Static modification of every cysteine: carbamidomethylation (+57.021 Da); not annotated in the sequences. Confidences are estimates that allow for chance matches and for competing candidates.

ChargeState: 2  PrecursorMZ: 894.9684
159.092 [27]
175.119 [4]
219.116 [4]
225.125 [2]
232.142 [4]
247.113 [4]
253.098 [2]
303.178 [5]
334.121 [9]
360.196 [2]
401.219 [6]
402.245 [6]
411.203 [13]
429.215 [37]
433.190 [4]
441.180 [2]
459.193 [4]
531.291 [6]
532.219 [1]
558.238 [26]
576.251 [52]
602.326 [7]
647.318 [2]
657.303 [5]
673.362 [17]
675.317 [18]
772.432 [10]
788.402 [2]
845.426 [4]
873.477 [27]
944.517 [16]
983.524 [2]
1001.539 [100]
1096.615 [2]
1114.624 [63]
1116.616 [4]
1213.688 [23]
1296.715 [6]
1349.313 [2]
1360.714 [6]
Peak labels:
y1 +R	175.119
y2 +G	232.142
y3 +A	303.178
y4 +V	402.245
y5 +E	531.291
y6 +A	602.326
y7 +A	673.362
y8 +V	772.432
y9 +T	873.477
y10 +A	944.517
y11 +G	1001.539
y12 +L	1114.624
y13 +V	1213.688
y14 +M[Oxidation]	1360.714
b3 +[Formyl]-LTW	429.215
b4 +M[Oxidation]	576.251
b5 +V	675.317
b6 +L	788.402
b7 +G	845.426
y11-H2O	983.524
y12-H2O	1096.615
b2-H2O	225.125
b3-H2O	411.203
b4-H2O	558.238
b5-H2O	657.303
a3	401.219
a5	647.318
internal M[Oxidation]V-CO	219.116
internal M[Oxidation]V	247.113
internal WM[Oxidation]	334.121
internal M[Oxidation]VL	360.196
internal WM[Oxidation]V	433.190
immonium W	159.092
Possible identities:
1. [Formyl]-LTWM[Oxidation]VLGATVAAEVAGR (confidence 80%)
2. LT[Formyl]WM[Oxidation]VLGATVAAEVAGR (confidence 5%)
Too few site-determining ions to place the modification firmly.
Neutral mass: 1787.922 Da

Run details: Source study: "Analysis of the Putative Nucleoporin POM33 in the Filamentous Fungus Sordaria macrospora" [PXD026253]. Sample: Sordaria macrospora. Recorded for this sample: material: mycelium; medium: biomalt maize medium (BMM), liquid; time: 3 days growth; extract: anti-TagRFP-T pulldown, in-gel tryptic digest. Protein cleavage by trypsin. Tandem mass spectra were obtained on Q Exactive HF. The software merged each recognised isotope cluster into one peak at charge 1.